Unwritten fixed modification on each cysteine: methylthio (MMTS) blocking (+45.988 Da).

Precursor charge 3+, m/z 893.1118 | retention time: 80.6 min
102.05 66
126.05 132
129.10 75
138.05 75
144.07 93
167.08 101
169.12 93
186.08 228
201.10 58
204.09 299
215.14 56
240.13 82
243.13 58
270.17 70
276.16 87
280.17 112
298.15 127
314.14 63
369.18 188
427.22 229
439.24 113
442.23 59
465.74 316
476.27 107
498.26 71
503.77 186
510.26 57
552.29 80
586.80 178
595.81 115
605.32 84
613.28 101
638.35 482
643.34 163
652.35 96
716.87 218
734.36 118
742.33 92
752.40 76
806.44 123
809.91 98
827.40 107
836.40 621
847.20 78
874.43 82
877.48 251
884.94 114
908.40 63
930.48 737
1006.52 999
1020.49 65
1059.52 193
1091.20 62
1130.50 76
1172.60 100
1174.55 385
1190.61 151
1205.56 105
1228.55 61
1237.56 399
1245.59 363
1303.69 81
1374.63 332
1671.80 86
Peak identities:
276.16,y2
476.27,y4
605.32,y5
734.36,y6
930.48,y8
465.74,y8²⁺
1059.52,y9
1174.55,y10
1245.59,y11
1374.63,y12
1671.80,y15
836.40,y15²⁺
1020.49,y19²⁺
442.23,b4
638.35,b6
806.44,b8
877.48,b9
439.24,b9²⁺
1006.52,b10
503.77,b10²⁺
552.29,b11²⁺
1190.61,b12
595.81,b12²⁺
1303.69,b13
652.35,b13²⁺
716.87,b14²⁺
752.40,b15²⁺
809.91,b16²⁺
874.43,b17²⁺
1228.55,y11-NH3
827.40,y15-H2O²⁺
1172.60,b12-H2O
586.80,b12-H2O²⁺
643.34,b13-H2O²⁺
369.18,internal-PAAE
427.22,internal-EPSI
498.26,internal-PSIEA
510.26,internal-PSEPV
613.28,internal-PSIEAD
102.05,Imm-E
Sequences that fit:
* KPSEPVPAAEPSIEADEPVEETVEK | 99%
Mods: none | Elemental formula: C116H185N27O45 | Calculated mass: 2676.3018 Da | Error: +4.4 ppm | Bond coverage: 16 of 24 | From protein: AT hook domain-containing protein (HPBE_LOCUS7596, A0A183FKD7) | Taxon: Heligmosomoides polygyrus | Neutral mass: 2676.314 Da | Stretches of unproven order: K1-E4, P5-V6, P7-A8, P18-V19, T22-V23, E24-K25

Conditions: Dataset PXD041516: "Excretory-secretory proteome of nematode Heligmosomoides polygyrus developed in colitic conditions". The sample originates from Heligmosomoides polygyrus bakeri. Sample details: material: excretory-secretory products; time: L4 stage (6 days post infection). Proteolytic enzyme: trypsin. Spectrometer: LTQ Orbitrap Elite.